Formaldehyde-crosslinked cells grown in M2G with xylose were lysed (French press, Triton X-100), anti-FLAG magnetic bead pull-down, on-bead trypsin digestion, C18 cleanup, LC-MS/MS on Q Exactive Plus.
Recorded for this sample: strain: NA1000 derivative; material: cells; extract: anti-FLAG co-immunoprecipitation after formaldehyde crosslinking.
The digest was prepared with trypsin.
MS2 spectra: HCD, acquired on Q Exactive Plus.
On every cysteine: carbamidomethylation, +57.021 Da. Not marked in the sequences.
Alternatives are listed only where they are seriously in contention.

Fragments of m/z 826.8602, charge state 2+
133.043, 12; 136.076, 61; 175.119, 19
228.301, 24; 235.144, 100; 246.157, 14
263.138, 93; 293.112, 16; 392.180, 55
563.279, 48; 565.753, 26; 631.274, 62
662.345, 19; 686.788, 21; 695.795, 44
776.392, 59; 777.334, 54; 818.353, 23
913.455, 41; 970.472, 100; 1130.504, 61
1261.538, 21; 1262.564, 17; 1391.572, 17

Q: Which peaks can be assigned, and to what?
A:
175.119  y1 +R
246.157  y2 +A
563.279  y5 +SET
662.345  y6 +V
776.392  y7 +N
913.455  y8 +H
970.472  y9 +G
1130.504  y10 +C
565.753  y10(2+)
1261.538  y11 +M
631.274  y11(2+)
695.795  y12(2+) +E
777.334  y13(2+) +Y
263.138  b2 +VY
392.180  b3 +E
686.788  y12-H2O(2+)
235.144  a2
818.353  p-NH3(2+)
293.112  YE internal
133.043  imm C(cam)
136.076  imm Y

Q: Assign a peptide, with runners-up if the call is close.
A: VYEMCGHNVSETAR
Certainty: high, 99%

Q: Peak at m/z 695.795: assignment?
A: The identity of the m/z 695.795 peak is y12(2+): the last 12 residues (EMCGHNVSETAR), charge 2+.

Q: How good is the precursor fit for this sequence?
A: The calculated value is m/z 826.8614, and the resulting error is -1.5 ppm.